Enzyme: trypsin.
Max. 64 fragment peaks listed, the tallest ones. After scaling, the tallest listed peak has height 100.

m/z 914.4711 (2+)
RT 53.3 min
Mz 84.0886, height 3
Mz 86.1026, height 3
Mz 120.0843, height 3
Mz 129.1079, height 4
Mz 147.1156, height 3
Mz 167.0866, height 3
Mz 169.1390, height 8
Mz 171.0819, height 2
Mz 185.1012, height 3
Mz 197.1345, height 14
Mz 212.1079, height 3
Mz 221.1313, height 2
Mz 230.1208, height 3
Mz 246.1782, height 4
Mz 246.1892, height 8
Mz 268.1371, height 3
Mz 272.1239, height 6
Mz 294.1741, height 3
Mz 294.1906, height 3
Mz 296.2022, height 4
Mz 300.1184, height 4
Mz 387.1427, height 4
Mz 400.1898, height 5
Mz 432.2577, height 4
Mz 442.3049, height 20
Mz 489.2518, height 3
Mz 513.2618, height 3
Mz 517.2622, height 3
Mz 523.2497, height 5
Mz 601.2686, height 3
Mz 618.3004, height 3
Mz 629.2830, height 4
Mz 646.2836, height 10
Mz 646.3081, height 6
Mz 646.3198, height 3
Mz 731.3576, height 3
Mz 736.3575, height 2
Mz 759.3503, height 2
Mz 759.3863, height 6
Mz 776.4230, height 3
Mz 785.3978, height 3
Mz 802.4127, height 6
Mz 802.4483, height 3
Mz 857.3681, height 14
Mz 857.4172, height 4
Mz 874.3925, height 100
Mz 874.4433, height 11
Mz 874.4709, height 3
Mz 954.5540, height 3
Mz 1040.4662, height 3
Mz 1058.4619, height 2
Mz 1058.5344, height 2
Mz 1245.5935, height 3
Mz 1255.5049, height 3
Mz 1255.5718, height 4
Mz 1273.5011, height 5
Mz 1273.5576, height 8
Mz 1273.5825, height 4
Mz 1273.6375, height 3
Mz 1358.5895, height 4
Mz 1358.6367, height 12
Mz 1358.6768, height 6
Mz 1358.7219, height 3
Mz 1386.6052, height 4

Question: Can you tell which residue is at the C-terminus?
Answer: Residue: lysine (K).

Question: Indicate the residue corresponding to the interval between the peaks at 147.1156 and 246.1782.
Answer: Subtraction gives 99.0626, which matches the residue mass of valine (V) (99.0684).

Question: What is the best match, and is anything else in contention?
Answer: RC[Carbamidomethyl]SLELDPSTNIPVVK
How sure: confident

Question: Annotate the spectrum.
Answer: {"147.1156": "y1", "246.1782": "y2", "442.3049": "y4", "954.5540": "y9", "517.2622": "b4", "646.3081": "b5", "759.3863": "b6", "874.3925": "b7", "1058.4619": "b9", "1273.5825": "b11", "300.1184": "b2-NH3", "387.1427": "b3-NH3", "629.2830": "b5-NH3", "857.3681": "b7-NH3", "1040.4662": "b9-H2O", "1255.5718": "b11-H2O", "618.3004": "a5", "1245.5935": "a11", "296.2022": "int PVV", "400.1898": "int PSTN", "513.2618": "int PSTNI"}

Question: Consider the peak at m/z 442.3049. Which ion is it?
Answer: m/z 442.3049 is labelled y4, which refers to the last 4 residues (PVVK), charge 1+.

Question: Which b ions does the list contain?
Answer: b4, b5, b6, b7, b9 and b11.

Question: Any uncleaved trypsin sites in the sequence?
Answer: Uncut after R1; total 1.

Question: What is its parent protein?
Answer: NAD(P)/FAD-dependent oxidoreductase (F7209_06110, A0ABD6HJB1, Helicobacter pylori), residues 264 to 279 (other genes whose proteins hold it: 32).